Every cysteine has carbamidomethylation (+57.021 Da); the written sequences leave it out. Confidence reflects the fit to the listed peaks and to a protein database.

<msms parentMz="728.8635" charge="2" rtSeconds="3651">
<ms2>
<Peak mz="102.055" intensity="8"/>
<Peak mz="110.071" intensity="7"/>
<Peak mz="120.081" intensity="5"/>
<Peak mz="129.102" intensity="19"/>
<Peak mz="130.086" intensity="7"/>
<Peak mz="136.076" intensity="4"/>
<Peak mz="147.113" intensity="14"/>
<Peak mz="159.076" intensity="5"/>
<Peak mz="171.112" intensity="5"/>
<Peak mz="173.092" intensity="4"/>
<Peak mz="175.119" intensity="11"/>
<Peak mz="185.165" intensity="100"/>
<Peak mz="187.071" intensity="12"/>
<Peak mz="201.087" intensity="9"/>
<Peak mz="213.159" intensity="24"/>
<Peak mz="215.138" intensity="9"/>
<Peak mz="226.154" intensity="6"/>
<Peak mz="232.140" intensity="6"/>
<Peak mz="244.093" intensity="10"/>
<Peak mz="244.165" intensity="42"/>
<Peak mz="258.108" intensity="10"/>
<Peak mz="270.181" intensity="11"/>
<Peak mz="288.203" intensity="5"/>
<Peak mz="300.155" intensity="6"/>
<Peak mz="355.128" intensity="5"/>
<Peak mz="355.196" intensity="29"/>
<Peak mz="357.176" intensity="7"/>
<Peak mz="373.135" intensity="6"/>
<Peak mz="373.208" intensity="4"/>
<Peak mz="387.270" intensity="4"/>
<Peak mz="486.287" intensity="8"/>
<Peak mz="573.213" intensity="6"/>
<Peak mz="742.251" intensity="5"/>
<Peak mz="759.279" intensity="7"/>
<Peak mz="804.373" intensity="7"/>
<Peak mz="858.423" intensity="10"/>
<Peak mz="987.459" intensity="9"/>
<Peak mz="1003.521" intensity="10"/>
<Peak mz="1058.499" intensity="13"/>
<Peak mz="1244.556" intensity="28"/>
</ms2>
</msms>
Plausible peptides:
* VIGEAEENEIEPK - 0.99
Modifications: none
Precursor mass error: +2.2 ppm
From protein: Erythrocyte membrane protein, putative (A0A5K4F7L8)
Location: 1259-1271
Observed mass: 1455.712 Da
Stretches of unproven order: V1-I2, E7-E9
Peak labels: 102.055 (imm. E), 129.102 (y1-H2O), 130.086 (y1-NH3), 147.113 (y1), 159.076 (int(GE-CO)), 171.112 (int(IG)), 173.092 (int(EA-CO)), 185.165 (a2), 187.071 (int(GE)), 201.087 (int(EA)), 213.159 (b2), 226.154 (y2-H2O), 244.093 (int(EN)), 244.165 (y2), 258.108 (int(GEA)), 270.181 (b3), 300.155 (int(IGE)), 355.196 (y3-H2O), 357.176 (int(NEI)), 373.135 (int(EEN)), 373.208 (y3), 486.287 (y4), 858.423 (y7), 987.459 (y8), 1058.499 (y9), 1244.556 (y11)

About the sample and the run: Biological source: Schistosoma mansoni. Sample details: material: male head; time: adult, 45 days after mouse infection; sex: male. Proteins were proteolysed with trypsin.